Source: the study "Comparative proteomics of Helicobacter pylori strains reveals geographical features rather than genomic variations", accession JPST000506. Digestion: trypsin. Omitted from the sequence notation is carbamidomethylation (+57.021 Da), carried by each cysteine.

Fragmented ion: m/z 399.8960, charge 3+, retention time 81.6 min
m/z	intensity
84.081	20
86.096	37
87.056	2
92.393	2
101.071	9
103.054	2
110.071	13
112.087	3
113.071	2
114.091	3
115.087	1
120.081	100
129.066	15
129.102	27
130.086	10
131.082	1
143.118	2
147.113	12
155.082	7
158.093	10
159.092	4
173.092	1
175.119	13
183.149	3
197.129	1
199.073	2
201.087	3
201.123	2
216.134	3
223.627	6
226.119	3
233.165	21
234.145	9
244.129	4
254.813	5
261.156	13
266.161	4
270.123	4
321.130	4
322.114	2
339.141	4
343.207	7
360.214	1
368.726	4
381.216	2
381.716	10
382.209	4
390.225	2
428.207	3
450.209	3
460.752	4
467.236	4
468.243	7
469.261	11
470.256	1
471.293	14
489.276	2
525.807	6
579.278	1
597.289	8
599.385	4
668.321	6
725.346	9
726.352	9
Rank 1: FLSNHKPINK - 0.99
Formula: C55H88N16O14
Monoisotopic mass: 1196.6666 Da
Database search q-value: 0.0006
Source protein: DNA topoisomerase 1 (topA, P55991)
Precursor neutral mass: 1196.666 Da
Annotation: imm(F) 120.081, imm(L/I) 86.096, y1-H2O 129.102, a2 233.165, imm(K-NH3) 84.081, y4 471.293, b2 261.156, imm(H) 110.071, y1 147.113, b8^2 469.261, y1-NH3 130.086, y9^2 525.807, internal SNH 339.141, y2-NH3 244.129, b8-NH3^2 460.752, y6^2 368.726, internal HK 266.161, y5 599.385, internal SNHK 467.236, internal SNH-H2O 321.130, internal LS 201.123, imm(N) 87.056, y6-NH3^2 360.214, y2^2 131.082
Likely also present: AGAESFSK/2 at m/z 398.70, with b2 129.066, y2 234.145, y4 468.243, y5 597.289, y6 668.321, y7 725.346